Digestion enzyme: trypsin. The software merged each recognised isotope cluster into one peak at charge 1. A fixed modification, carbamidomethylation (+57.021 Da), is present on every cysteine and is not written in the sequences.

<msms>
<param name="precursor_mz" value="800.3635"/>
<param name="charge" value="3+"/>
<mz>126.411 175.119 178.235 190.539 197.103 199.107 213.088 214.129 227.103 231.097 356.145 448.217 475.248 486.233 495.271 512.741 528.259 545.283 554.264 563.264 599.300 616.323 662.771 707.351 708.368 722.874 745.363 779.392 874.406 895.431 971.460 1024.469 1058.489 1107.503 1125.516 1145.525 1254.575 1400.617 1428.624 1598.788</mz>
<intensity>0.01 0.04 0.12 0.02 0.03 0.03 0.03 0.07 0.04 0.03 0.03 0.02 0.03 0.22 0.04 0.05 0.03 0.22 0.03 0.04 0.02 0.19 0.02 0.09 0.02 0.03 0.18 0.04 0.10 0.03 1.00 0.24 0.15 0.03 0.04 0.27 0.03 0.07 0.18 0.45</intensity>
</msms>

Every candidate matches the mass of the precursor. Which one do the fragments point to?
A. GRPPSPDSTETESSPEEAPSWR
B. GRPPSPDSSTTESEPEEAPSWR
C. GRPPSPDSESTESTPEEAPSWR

Option A.

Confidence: near certain, 99%
Ions assigned:
971.460 y8
1145.525 y10
1024.469 b10
545.283 y4
486.233 y8++
616.323 y5
745.363 y6
1428.624 b14
1058.489 y9
874.406 y7
707.351 b7
214.129 b2
512.741 b10++
227.103 internal PE
495.271 b5
175.119 y1
1125.516 b11
563.264 b11++
1107.503 b11-H2O
528.259 y4-NH3
199.107 internal PE-CO
895.431 b9
197.103 b2-NH3
356.145 internal PEE
213.088 internal PD
554.264 b11-H2O++
231.097 internal TE
448.217 b9++
599.300 y5-NH3